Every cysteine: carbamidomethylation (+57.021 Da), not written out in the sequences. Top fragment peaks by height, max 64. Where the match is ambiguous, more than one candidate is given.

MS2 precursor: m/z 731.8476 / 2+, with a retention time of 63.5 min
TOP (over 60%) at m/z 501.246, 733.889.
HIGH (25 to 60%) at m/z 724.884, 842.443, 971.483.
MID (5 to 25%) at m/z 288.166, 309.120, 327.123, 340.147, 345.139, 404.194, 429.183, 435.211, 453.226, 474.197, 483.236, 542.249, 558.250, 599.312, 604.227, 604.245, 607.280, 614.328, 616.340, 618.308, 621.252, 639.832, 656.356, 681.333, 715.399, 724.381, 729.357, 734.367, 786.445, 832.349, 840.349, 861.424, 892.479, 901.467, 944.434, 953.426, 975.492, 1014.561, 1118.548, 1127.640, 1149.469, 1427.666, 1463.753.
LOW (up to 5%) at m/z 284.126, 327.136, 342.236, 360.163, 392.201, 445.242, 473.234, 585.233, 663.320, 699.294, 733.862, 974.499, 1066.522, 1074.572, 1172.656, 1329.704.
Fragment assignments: 404.194 -> y(3) +PCK | 501.246 -> y(4) +P | 614.328 -> y(5) +L | 729.357 -> y(6) +D | 842.443 -> y(7) +I | 971.483 -> y(8) +E | 1118.548 -> y(9) +F | 345.139 -> b(3) +ENT | 621.252 -> b(5) +FE | 483.236 -> y(4)-H2O | 474.197 -> b(4)-H2O | 604.227 -> b(5)-NH3 | 944.434 -> b(8)-H2O
Candidate: ENTFEIDLPPCK
Reliability: 0.99
Modifications: only the fixed ones
Molecular formula: C64H99N15O22S
Mass error: -0.2 ppm
Bonds covered: 7 of 11
From protein: Vitellogenin 3, phosvitinless isoform X1 (vtg3, A0A1S3T3I9)
Location: 890-901
Neutral mass: 1461.681 Da
Stretches of unproven order: E1-T3, P10-K12

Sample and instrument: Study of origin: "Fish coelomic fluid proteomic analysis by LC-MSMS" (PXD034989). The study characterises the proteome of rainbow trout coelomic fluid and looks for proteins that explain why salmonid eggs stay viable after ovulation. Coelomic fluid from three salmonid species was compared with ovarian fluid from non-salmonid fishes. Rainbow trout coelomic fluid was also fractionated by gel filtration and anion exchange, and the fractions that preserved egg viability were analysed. Protease for the digest: trypsin. What were the spectra measured on? timsTOF Pro.